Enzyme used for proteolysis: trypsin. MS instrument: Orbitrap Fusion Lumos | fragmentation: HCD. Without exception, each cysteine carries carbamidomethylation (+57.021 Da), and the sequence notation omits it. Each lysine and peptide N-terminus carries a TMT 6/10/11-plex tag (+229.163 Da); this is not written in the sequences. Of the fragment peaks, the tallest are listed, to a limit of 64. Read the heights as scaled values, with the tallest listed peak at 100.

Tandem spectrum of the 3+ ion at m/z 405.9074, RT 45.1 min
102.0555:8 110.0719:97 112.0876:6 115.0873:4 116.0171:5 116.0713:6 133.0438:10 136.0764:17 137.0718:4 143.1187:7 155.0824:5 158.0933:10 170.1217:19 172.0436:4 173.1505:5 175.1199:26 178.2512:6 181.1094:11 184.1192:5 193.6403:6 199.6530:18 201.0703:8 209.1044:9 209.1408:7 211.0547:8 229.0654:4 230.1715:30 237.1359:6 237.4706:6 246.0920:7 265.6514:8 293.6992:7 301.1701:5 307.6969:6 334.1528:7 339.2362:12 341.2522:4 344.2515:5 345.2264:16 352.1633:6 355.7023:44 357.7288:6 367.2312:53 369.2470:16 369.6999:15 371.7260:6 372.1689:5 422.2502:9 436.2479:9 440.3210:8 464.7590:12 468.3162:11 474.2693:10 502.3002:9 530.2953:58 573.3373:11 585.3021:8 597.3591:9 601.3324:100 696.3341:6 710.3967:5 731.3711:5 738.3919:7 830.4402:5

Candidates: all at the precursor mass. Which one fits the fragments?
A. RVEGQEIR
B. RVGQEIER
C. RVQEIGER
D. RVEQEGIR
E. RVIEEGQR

Option D. The counts of b and y ions that match are 6 for A, 4 for B, 6 for C, 10 for D and 4 for E.

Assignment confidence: 0.99
Peak annotations: immonium E = 102.0555; immonium R-NH3 = 112.0876; y1-NH3 = 158.0933; y1 = 175.1199; b1^2 = 193.6403; cleaved tag = 230.1715; b3^2 = 307.6969; y3 = 345.2264; b4^2 = 371.7260; b5^2 = 436.2479; b6^2 = 464.7590; b2-NH3 = 468.3162; y4 = 474.2693; y5-NH3 = 585.3021; b3-NH3 = 597.3591; y6 = 731.3711; y7 = 830.4402